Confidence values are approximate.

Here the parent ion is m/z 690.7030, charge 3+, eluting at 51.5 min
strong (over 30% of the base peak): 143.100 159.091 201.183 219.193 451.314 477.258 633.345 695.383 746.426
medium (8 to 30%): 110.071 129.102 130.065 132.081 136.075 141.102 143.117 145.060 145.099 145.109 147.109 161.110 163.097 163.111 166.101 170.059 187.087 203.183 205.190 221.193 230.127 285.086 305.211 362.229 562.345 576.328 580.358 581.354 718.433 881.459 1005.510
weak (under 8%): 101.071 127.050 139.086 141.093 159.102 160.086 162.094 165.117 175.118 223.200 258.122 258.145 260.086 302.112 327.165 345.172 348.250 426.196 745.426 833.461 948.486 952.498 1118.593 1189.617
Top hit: (itraq8)-GDVGISN(deam)GLAWDEK(itraq8)
Confidence in the match: very strong
Molecular formula: C77[13C]14H144N22[15N]2O30
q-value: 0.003
Stretches of unproven order: none
Fragment assignments:
159.09: immonium W
633.35: b4
477.26: b2
451.31: y1
695.38: y3
746.43: b5
580.36: y2
1005.51: b8
881.46: y4
576.33: b3
305.21: cleaved tag
562.35: y2-H2O
718.43: a5
362.23: b1
230.13: int(AW-CO)
258.15: int(GIS)
260.09: int(SN(deam)G)
1118.59: b9
948.49: b7
258.12: int(AW)
952.50: y5
302.11: int(WD)
833.46: b6
1189.62: b10

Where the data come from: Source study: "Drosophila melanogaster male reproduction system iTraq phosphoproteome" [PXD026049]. Derived from Drosophila melanogaster. The study asks how Wolbachia (wMel) infection changes the phosphoproteome of the male reproductive system of Drosophila melanogaster, in relation to spermatogenesis. Male reproductive systems from Wolbachia-infected flies and uninfected (Wolbachia-free) flies were compared in three biological replicates each using iTRAQ labelling and phosphopeptide enrichment. Sample details: material: male reproductive system (testis, accessory gland, ejaculatory duct, ejaculatory bulb); extract: TiO2 phosphopeptide enrichment; mixed conditions: Wolbachia wMel-infected and uninfected males, 3 replicates each. Digestion was done with trypsin. Setup: Q Exactive HF, HCD.